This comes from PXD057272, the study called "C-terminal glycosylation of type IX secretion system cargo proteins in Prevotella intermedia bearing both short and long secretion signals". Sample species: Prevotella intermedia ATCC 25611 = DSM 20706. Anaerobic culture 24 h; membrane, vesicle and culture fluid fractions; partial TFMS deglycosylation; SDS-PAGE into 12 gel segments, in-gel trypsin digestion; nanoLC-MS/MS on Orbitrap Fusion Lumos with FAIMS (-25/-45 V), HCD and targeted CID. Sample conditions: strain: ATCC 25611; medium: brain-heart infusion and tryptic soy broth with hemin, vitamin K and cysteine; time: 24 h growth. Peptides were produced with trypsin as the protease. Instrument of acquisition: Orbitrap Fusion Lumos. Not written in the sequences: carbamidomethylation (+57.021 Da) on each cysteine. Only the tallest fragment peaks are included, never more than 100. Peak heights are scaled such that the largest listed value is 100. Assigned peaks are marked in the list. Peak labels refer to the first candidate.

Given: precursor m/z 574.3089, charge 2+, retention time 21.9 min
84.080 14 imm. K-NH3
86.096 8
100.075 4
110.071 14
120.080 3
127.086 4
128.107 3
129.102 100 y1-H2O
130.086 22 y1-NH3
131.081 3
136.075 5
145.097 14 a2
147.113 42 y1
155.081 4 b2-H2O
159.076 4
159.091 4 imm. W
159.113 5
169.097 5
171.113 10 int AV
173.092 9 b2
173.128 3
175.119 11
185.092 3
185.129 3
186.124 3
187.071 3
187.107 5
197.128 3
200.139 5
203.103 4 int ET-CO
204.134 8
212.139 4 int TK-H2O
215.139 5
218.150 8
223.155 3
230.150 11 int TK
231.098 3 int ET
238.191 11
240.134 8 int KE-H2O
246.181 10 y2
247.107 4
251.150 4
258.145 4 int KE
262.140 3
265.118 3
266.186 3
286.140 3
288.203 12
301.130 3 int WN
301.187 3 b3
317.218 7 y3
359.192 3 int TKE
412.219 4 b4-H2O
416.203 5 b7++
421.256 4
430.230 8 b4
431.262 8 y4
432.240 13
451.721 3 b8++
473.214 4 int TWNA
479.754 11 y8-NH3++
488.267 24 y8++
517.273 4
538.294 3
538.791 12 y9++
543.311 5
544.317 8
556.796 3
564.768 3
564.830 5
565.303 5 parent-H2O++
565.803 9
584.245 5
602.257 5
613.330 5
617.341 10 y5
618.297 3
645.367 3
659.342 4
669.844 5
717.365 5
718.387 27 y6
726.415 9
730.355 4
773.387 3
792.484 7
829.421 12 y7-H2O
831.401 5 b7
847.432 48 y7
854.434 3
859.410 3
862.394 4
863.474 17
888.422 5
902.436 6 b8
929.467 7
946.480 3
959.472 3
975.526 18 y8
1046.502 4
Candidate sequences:
  ATKETWNAVK (secure)
Modifications: none
Chemical formula: C51H82N14O16
Bond coverage: 9 of 9
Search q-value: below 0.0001
Organism: Prevotella intermedia
Measured neutral mass: 1146.603 Da